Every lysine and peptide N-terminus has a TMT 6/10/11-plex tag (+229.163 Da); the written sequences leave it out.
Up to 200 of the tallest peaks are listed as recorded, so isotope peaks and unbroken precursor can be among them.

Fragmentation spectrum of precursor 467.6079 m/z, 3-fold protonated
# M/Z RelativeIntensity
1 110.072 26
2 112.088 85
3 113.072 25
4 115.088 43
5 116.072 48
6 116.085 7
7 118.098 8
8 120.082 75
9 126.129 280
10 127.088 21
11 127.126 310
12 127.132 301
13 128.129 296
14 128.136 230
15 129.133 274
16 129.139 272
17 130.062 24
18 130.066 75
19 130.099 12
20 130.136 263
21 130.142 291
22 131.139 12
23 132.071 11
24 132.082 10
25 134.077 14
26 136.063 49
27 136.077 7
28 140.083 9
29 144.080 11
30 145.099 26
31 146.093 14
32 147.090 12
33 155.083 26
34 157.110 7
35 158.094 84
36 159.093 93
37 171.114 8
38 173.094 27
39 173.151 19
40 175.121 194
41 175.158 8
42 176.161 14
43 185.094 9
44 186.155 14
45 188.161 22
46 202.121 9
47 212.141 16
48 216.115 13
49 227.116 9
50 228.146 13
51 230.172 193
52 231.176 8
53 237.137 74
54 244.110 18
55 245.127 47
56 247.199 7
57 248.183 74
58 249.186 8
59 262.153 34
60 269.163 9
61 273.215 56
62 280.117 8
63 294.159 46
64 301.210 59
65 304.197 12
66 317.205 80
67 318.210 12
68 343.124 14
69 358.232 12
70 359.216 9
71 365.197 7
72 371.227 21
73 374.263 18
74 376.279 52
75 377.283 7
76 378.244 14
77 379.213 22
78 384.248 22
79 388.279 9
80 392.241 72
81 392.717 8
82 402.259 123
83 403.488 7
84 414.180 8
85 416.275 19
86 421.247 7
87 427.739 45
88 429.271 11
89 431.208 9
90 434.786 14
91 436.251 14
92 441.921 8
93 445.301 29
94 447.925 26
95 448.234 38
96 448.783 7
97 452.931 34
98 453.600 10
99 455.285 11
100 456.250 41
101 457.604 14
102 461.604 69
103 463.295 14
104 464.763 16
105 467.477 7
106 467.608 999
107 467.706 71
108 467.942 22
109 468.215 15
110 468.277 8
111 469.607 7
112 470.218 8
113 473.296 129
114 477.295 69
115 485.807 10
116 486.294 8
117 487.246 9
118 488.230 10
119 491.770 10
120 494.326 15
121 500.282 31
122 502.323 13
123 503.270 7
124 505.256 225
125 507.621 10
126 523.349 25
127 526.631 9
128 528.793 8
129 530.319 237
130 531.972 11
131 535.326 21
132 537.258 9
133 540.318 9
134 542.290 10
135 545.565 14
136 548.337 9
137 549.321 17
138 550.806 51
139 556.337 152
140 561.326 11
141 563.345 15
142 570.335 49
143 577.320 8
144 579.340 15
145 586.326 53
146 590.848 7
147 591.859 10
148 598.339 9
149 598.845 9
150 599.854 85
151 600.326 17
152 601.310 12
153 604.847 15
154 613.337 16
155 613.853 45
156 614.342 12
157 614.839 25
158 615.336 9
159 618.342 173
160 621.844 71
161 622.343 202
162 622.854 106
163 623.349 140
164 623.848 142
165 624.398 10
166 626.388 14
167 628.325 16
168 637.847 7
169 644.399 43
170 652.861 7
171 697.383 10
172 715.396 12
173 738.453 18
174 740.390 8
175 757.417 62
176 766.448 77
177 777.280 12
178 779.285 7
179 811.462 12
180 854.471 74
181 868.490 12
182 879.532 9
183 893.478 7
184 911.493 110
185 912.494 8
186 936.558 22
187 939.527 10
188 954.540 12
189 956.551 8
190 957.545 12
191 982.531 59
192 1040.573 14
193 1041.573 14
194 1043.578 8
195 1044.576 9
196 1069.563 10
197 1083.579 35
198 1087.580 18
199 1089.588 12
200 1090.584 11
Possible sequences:
  ATAGPRLGWSR (99%)
Modifications: only the fixed ones; Formula: C59[13C]4H102N19[15N]O16; Monoisotopic mass: 1399.7887 Da; Mass error: +9.4 ppm; Matched intensity: 69%; Backbone bonds with an ion: 9 of 10; Protein match: Liprin-beta-1 (PPFIBP1, Q86W92); Protein's organism: Homo sapiens; Observed mass: 1399.802 Da
Fragment matches: 175.121 -> y1 +R, 262.153 -> y2 +S, 448.234 -> y3 +W, 505.256 -> y4 +G, 618.342 -> y5 +L, 436.251 -> y7++ +PR, 464.763 -> y8++ +G, 500.282 -> y9++ +A, 550.806 -> y10++ +T, 301.210 -> b1 +A, 402.259 -> b2 +T, 473.296 -> b3 +A, 530.319 -> b4 +G, 392.241 -> b6++ +PR, 448.783 -> b7++ +L, 477.295 -> b8++ +G, 570.335 -> b9++ +W, 613.853 -> b10++ +S, 157.110 -> y1-H2O, 158.094 -> y1-NH3, 245.127 -> y2-NH3, 431.208 -> y3-NH3, 487.246 -> y4-H2O, 488.230 -> y4-NH3, 600.326 -> y5-H2O, 601.310 -> y5-NH3, 757.417 -> y6-NH3, 379.213 -> y6-NH3++, 854.471 -> y7-NH3, 427.739 -> y7-NH3++, 911.493 -> y8-NH3, 456.250 -> y8-NH3++, 982.531 -> y9-NH3, 491.770 -> y9-NH3++, 1083.579 -> y10-NH3, 542.290 -> y10-NH3++, 384.248 -> b2-H2O, 455.285 -> b3-H2O, 766.448 -> b6-NH3, 879.532 -> b7-NH3, 936.558 -> b8-NH3, 561.326 -> b9-H2O++, 604.847 -> b10-H2O++, 273.215 -> a1, 374.263 -> a2, 445.301 -> a3, 502.323 -> a4, 461.604 -> precursor-H2O+++, 467.608 -> precursor+++, 127.088 -> GP-CO internal, 145.099 -> TA-CO internal, 155.083 -> GP internal, 171.114 -> LG internal, 173.094 -> TA internal, 216.115 -> GW-CO internal, 244.110 -> GW internal, 697.383 -> PRLGWS internal, 112.088 -> imm R-NH3, 159.093 -> imm W, 230.172 -> whole tag, 126.129 -> reporter, 127.126 -> reporter, 127.132 -> reporter, 128.129 -> reporter, 128.136 -> reporter, 129.133 -> reporter, 129.139 -> reporter, 130.136 -> reporter, 130.142 -> reporter, 131.139 -> reporter, 231.176 -> whole tag 13C, 467.942 -> precursor+++ 13C, 468.277 -> precursor+++ 13C2, 912.494 -> y8-NH3 13C

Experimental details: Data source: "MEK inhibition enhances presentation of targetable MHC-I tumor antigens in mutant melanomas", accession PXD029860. Origin (species): Homo sapiens. Recorded for this sample: strain: SK-MEL-28; material: melanoma cells. The sample was digested using trypsin. The measurements used Orbitrap Exploris 480 as the mass spectrometer and HCD for fragmentation.